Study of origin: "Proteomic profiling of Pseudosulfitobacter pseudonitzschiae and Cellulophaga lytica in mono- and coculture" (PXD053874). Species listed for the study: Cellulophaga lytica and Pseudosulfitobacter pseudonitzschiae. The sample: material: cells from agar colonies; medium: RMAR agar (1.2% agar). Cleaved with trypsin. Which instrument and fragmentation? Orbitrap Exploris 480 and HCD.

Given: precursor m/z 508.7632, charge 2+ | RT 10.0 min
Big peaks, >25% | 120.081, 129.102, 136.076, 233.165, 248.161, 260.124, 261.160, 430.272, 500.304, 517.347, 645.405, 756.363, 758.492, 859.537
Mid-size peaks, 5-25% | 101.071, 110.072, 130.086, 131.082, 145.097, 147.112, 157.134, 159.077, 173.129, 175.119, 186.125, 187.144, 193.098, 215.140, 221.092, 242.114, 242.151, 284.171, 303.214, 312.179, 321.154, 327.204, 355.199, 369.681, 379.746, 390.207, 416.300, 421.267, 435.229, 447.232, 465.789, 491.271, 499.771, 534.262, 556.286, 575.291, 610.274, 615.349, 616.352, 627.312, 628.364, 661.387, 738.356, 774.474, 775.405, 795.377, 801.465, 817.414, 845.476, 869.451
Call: FLEATGNHK
Confidence in the match: 99%
Modified residues: none; Monoisotopic mass: 1015.5087 Da; Matched intensity: 32%; Source protein: Xylose isomerase domain-containing protein TIM barrel (Celly_1663, F0RAT1); Location: 202-210; Protein's organism: Cellulophaga lytica; Observed mass: 1015.512 Da
Interpreted peaks:
110.072 imm(H)
120.081 imm(F)
129.102 y1-H2O+
130.086 y1-NH3+
147.112 y1+
233.165 a2+
261.160 b2+
284.171 y2+
369.681 y7-H2O++
390.207 b3+
435.229 y8++
556.286 y5+
627.312 y6+
738.356 y7-H2O+
756.363 y7+
869.451 y8+
Looks chimeric with: SATIQTIRK (2+, m/z 509.31): b2+ 159.077, b3+ 260.124, y2+ 303.214, y3+ 416.300, y4+ 517.347, y5+ 645.405, y6+ 758.492, y7+ 859.537